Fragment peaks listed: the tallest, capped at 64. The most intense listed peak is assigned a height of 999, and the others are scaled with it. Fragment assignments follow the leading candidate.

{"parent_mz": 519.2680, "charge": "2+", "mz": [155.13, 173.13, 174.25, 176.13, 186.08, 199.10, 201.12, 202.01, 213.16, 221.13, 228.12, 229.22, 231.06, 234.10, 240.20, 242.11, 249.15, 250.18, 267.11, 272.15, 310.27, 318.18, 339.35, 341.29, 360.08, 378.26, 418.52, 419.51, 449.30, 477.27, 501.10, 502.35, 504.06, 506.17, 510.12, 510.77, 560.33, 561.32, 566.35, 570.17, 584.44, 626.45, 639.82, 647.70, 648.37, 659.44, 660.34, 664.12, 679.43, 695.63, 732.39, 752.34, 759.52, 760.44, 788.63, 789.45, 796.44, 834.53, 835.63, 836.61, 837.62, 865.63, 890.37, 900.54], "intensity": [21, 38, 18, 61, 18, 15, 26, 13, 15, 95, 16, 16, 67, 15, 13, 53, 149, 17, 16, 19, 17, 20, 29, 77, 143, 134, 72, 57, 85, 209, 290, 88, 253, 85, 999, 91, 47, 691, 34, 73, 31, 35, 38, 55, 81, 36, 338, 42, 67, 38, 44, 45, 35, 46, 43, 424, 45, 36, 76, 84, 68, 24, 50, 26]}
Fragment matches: {"parent-H2O++": 510.12, "y(5)": 561.32, "y(7)": 789.45, "y(6)": 660.34, "b(4)": 477.27, "b(2)": 249.15, "b(3)-H2O": 360.08, "b(3)": 378.26, "a(2)": 221.13, "a(4)": 449.30, "y(3)": 341.29, "b(2)-H2O": 231.06, "b(6)-H2O": 679.43, "y(2)": 242.11, "b(7)": 796.44}
Best candidate: FTEVGYVGR[Label:13C(6)15N(4)] - 99%
PTMs: a heavy SILAC label on R9
Formula: C41[13C]6H70N8[15N]4O14
Precursor mass error: -0.3 ppm
Share of listed intensity explained: 60%
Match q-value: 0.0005
Protein's organism: Staphylococcus aureus
Neutral mass: 1036.521 Da
Residues whose order the peaks leave open: F1-T2, G5-Y6, G8-R9

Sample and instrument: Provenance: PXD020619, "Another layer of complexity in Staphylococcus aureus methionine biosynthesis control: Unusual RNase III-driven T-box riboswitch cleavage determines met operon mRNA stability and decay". This sample is of Staphylococcus aureus subsp. aureus str. Newman origin. Conditions of this sample: strain: Newman; material: cells; medium: chemically defined medium without methionine; treatment: methionine addition after methionine deprivation; dose: 10 mM methionine. The digest was prepared with trypsin. The fragment scans are low resolution (about ±0.5 m/z).